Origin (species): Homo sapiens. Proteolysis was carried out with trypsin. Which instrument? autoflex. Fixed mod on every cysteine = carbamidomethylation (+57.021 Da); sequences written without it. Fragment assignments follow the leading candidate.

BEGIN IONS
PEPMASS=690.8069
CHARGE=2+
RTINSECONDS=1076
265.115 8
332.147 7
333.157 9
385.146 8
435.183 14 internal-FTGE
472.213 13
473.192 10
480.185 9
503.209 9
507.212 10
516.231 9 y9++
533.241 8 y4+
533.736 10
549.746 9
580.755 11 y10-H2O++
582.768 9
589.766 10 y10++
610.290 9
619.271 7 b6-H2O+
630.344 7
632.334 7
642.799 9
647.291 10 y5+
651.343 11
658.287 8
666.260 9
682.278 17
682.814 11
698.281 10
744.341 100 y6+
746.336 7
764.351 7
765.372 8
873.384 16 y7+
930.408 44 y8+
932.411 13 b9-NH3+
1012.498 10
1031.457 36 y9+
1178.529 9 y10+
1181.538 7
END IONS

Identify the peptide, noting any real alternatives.
TTFTGEPNTCPR (very high)

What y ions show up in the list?
y4, y5, y6, y7, y8, y9 and y10.